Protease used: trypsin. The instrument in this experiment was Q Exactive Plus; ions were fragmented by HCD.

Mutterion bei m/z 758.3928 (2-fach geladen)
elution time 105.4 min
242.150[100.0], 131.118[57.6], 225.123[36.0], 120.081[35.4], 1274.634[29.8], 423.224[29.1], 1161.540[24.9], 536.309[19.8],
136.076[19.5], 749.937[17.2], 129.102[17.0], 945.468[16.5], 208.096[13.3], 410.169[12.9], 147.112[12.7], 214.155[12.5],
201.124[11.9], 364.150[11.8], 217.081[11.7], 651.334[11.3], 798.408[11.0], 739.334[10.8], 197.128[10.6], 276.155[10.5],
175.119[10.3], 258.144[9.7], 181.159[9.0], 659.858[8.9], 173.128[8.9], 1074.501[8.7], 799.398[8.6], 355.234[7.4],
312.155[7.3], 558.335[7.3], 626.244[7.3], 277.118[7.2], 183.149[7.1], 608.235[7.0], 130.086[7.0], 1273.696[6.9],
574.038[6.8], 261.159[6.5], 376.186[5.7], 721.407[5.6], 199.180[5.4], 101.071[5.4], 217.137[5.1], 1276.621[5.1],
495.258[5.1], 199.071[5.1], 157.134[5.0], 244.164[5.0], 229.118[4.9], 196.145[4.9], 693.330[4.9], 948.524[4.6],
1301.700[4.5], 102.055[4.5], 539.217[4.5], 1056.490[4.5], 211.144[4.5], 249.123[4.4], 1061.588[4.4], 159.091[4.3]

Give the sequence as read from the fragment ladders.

The precursor, m/z 758.3928 with charge state 2+, has neutral mass 1514.771 Da.

y-ion ladder, read starting at the C-terminus, from H2O plus a proton (19.018):
y1 147.112: +128.094 = K
y2 276.155: +129.043 = E
y3 423.224: +147.069 = F
y4 536.309: +113.085 = L/I
y5 651.334: +115.025 = D
y6 798.408: +147.074 = F
y7 945.468: +147.060 = F
y8 1074.501: +129.033 = E
y9 1161.540: +87.039 = S
y10 1274.634: +113.094 = L/I
From: last y ion; to: whole peptide (MH+); difference: 241.14 = tentatively L/I + Q, order unknown

b series, N-terminal residue first, counted from a proton (1.007):
b2 242.150: +241.143 = tentatively L/I + Q, order unknown
b3 355.234: +113.084 = L/I

Together the steps give [gap 241.143]LSEFFDLFEK, with each open stretch written as its mass. I and L are not distinguished.

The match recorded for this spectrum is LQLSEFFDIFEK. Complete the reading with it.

LQ weighs 241.143, for the gap of 241.143.
Peptide mass: 1514.766 Da (calculated).

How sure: 0.99
Fragment assignments:
242.15	b2
225.12	b2-17
120.08	immonium F
1274.63	y10
423.22	y3
1161.54	y9
536.31	y4
129.10	y1-18
945.47	y7
410.17	int FFD
147.11	y1
214.16	a2
201.12	int LS
364.15	int SEF
217.08	int SE
651.33	y5
798.41	y6
276.16	y2
258.14	y2-18
173.13	int LS-28
1074.50	y8
355.23	b3
277.12	int EF
130.09	y1-17
261.16	int IF
376.19	int FDI
101.07	immonium Q
199.07	int SE-18
229.12	int DI
693.33	y11-17^2+
102.06	immonium E
539.22	int EFFD
1056.49	y8-18
249.12	int EF-28